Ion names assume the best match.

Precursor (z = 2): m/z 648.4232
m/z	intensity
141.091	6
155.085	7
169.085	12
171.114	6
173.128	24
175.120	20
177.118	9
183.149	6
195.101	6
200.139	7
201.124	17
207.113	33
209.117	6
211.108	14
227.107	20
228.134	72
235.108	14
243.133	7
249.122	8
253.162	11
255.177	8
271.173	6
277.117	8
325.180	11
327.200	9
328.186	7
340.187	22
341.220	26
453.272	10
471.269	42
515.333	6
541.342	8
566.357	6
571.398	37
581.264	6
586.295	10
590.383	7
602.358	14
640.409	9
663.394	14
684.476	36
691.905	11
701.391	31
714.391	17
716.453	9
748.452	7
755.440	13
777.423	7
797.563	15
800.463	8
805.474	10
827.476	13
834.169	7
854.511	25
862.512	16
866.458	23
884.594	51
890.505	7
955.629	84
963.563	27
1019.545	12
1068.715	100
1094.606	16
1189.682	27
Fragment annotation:
* 175.12 = y1
* 571.40 = y5
* 684.48 = y6
* 797.56 = y7
* 884.59 = y8
* 955.63 = y9
* 1068.72 = y10
* 228.13 = b2
* 341.22 = b3
* 271.17 = y2-NH3
* 590.38 = y11-NH3 2+
* 211.11 = b2-NH3
* 200.14 = a2
* 171.11 = int. IG
* 173.13 = int. SL-CO
* 201.12 = int. SL
Interpretation: VQIASLIGLLIR (near certain)
Mods: none; Theoretical neutral mass: 1294.8337 Da; Precursor error: -1.4 ppm; Matched intensity: 46%; Cleavages seen: 7 of 11; Residues the ladder does not order: V1-Q2, G8-I11

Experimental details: The biological material was derived from Arabidopsis thaliana. Sample conditions: material: cell suspension culture; extract: GSrhino affinity purification, on-bead digest. The digestion used trypsin. The experiment used Q Exactive as its mass spectrometer.